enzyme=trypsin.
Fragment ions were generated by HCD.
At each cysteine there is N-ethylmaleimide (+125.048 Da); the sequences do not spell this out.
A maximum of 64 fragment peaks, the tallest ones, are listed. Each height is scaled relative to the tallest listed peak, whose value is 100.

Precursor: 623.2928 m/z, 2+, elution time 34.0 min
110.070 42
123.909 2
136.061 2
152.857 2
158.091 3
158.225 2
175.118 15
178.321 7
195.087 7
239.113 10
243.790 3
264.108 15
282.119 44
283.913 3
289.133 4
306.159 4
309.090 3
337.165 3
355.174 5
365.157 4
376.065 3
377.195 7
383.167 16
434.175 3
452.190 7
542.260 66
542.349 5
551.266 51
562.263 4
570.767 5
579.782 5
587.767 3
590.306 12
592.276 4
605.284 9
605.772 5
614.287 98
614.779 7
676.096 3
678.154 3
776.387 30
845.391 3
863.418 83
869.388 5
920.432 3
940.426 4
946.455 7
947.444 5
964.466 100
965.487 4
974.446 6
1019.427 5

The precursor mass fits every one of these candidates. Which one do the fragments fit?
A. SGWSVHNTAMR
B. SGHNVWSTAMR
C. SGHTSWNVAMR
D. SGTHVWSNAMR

C

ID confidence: firm, 99%
Peak annotations: 964.466 (y8), 614.287 (parent-18^2+), 863.418 (y7), 542.260 (y9-18^2+), 551.266 (y9^2+), 282.119 (b3), 110.070 (imm H), 776.387 (y6), 383.167 (b4), 264.108 (b3-18), 175.118 (y1), 590.306 (y5), 239.113 (internal HT), 946.455 (y8-18), 195.087 (internal GH), 377.195 (y3), 614.779 (parent-17^2+), 452.190 (b5-18), 570.767 (y10-18^2+), 947.444 (y8-17), 869.388 (b8), 355.174 (a4), 940.426 (b9), 365.157 (b4-18), 306.159 (y2), 289.133 (y2-17), 158.091 (y1-17)